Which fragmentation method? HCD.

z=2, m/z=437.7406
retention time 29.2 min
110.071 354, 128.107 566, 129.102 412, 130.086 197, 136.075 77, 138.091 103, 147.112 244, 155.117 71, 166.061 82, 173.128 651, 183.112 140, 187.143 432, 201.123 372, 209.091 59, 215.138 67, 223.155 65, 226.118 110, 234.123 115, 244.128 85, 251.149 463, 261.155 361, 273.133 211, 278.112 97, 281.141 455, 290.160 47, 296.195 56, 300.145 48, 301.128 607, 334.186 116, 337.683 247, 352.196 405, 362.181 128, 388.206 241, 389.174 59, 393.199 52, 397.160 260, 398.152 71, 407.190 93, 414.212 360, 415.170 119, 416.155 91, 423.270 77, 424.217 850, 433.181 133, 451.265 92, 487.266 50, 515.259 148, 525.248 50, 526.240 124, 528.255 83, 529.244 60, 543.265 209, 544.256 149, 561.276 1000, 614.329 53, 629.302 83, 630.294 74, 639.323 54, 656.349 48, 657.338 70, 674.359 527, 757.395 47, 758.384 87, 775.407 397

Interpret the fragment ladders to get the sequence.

Since the precursor at m/z 437.7406 has charge 2+, its neutral mass is 873.467 Da.

y series read C-terminus first; origin at water plus a proton (19.018):
y1 147.112: +128.094 = K
y2 261.155: +114.043 = N
y3 424.217: +163.062 = Y
y4 561.276: +137.059 = H
y5 674.359: +113.083 = L/I
y6 775.407: +101.048 = T
MH+ exceeds the last y ion by 99.07, corresponding to V

b series | from N-terminus | start H+ (1.007):
b2 201.123: +200.116 = a mass that would fit L/I + S, or T + V
b4 451.265: +250.142 = a mass that would fit H + L/I
b5 614.329: +163.064 = Y
The gap from the last b ion to the whole peptide (MH+, less water) is 242.13, which corresponds to a mass that would fit E + L/I, or K + N

The spectrum matches VTIHYNK, whose calculated mass is 873.471 Da. The steps do not tell L from I, so the letters chosen there are not shown by the ladders.

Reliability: high
Labelled peaks: 147.112: y1, 261.155: y2, 424.217: y3, 561.276: y4, 281.141: y4^2+, 674.359: y5, 337.683: y5^2+, 775.407: y6, 388.206: y6^2+, 201.123: b2, 451.265: b4, 614.329: b5, 129.102: y1-H2O, 130.086: y1-NH3, 244.128: y2-NH3, 407.190: y3-NH3, 543.265: y4-H2O, 657.338: y5-NH3, 757.395: y6-H2O, 758.384: y6-NH3, 183.112: b2-H2O, 296.195: b3-H2O, 173.128: a2, 423.270: a4, 187.143: int TI-CO, 215.138: int TI, 223.155: int IH-CO, 251.149: int IH, 273.133: int HY-CO, 278.112: int YN, 301.128: int HY, 334.186: int TIH-H2O, 352.196: int TIH, 414.212: int IHY, 415.170: int HYN, 515.259: int TIHY, 528.255: int IHYN, 110.071: imm. H, 136.075: imm. Y